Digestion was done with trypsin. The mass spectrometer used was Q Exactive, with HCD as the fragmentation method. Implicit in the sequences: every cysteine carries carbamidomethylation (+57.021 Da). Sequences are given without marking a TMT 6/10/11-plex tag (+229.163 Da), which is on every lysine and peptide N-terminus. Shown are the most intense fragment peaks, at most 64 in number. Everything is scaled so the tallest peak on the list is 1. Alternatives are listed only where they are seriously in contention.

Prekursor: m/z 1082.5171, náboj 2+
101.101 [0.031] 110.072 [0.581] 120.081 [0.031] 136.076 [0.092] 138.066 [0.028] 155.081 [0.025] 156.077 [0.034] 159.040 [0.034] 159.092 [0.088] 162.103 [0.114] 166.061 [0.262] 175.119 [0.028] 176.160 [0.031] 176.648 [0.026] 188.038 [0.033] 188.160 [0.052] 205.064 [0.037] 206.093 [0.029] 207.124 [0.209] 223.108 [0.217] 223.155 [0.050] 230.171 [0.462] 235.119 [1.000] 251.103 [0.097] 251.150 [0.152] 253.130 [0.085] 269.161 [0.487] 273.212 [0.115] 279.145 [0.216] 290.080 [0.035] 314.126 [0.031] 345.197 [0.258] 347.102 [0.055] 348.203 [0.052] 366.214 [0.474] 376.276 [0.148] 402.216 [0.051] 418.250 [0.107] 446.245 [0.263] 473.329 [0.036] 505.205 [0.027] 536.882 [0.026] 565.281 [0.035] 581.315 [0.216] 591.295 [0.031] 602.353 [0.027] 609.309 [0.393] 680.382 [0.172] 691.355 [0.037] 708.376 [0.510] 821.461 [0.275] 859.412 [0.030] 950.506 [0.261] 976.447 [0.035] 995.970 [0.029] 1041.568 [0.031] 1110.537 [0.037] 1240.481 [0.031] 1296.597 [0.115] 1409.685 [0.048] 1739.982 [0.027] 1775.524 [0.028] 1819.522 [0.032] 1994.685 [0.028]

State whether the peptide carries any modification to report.
Yes (oxidation on M12).

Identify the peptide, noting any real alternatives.
DTYVIECEGIGM(+15.99)ANPHL
P(correct): 99%
Other candidates: nothing close

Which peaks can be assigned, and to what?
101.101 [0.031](?) 110.072 [0.581](H immonium) 120.081 [0.031](?) 136.076 [0.092](Y immonium) 138.066 [0.028](?) 155.081 [0.025](?) 156.077 [0.034](?) 159.040 [0.034](?) 159.092 [0.088](?) 162.103 [0.114](?) 166.061 [0.262](?) 175.119 [0.028](?) 176.160 [0.031](?) 176.648 [0.026](?) 188.038 [0.033](?) 188.160 [0.052](?) 205.064 [0.037](int(GM(+15.99))) 206.093 [0.029](?) 207.124 [0.209](int(PH-CO)) 223.108 [0.217](?) 223.155 [0.050](?) 230.171 [0.462](tag ion) 235.119 [1.000](int(PH)) 251.103 [0.097](?) 251.150 [0.152](y2-H2O) 253.130 [0.085](?) 269.161 [0.487](y2) 273.212 [0.115](?) 279.145 [0.216](?) 290.080 [0.035](int(EC)) 314.126 [0.031](?) 345.197 [0.258](b1) 347.102 [0.055](int(CEG)) 348.203 [0.052](y3-H2O) 366.214 [0.474](y3) 376.276 [0.148](?) 402.216 [0.051](?) 418.250 [0.107](a2) 446.245 [0.263](b2) 473.329 [0.036](?) 505.205 [0.027](?) 536.882 [0.026](?) 565.281 [0.035](?) 581.315 [0.216](a3) 591.295 [0.031](b3-H2O) 602.353 [0.027](?) 609.309 [0.393](b3) 680.382 [0.172](a4) 691.355 [0.037](y7-CH4SO) 708.376 [0.510](b4) 821.461 [0.275](b5) 859.412 [0.030](?) 950.506 [0.261](b6) 976.447 [0.035](?) 995.970 [0.029](?) 1041.568 [0.031](?) 1110.537 [0.037](b7) 1240.481 [0.031](?) 1296.597 [0.115](b9) 1409.685 [0.048](b10) 1739.982 [0.027](?) 1775.524 [0.028](?) 1819.522 [0.032](?) 1994.685 [0.028](?)

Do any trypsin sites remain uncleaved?
Zero missed sites.

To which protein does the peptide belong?
RNA 3'-terminal phosphate cyclase (RtcA, Q9D7H3), residues 350 to 366.

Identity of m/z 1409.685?
The peak at m/z 1409.685 comes from b10, that is, the first 10 residues (DTYVIECEGI), charge 1+.